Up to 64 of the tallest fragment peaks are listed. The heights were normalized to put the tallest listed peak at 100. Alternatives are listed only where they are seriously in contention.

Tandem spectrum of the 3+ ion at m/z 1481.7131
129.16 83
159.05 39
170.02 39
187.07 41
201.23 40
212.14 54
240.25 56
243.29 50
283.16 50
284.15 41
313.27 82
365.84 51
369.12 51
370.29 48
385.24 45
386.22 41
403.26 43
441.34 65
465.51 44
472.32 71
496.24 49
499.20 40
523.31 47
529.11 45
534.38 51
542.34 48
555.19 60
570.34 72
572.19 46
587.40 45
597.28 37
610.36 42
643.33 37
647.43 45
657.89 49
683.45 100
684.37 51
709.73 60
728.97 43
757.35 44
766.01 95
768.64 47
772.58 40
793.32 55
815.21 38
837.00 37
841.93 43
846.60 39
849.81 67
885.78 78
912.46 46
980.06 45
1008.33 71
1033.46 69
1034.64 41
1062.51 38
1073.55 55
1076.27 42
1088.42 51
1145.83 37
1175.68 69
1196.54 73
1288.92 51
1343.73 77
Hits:
#1 ALQWALIEHILGANPAAYMYAMGPGMSEIFYNNGTDEQKK (prob. 0.99)
Matched intensity: 34% | Source protein: Broad-specificity linear acyl-CoA dehydrogenase FadE5 (fadE5, Q3L887) | Residues: 109-148 | Protein's organism: Mycolicibacterium smegmatis | Observed mass: 4442.117 Da | Stretches of unproven order: A1-Q3, I7-H9, G12-N14, P15-A17, Y18-I29, N32-T35, D36-E37, Q38-K40
Marked peaks:
  683.45 b6
  766.01 b14(2+)
  129.16 y1-H2O
  313.27 b3
  885.78 b17(2+)
  1343.73 y11
  1196.54 y10
  570.34 b5
  1033.46 y9
  1175.68 b10
  1288.92 b11
  684.37 b6 M+1
  647.43 y5
  403.26 y3
  1034.64 y9 M+1
  499.20 b4
  159.05 W immonium
  1062.51 b9

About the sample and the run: In terms of species, the sample is from Mycolicibacterium smegmatis. Proteolysis: trypsin. MS used: Orbitrap Fusion. Fragment m/z values are accurate only to about 0.5.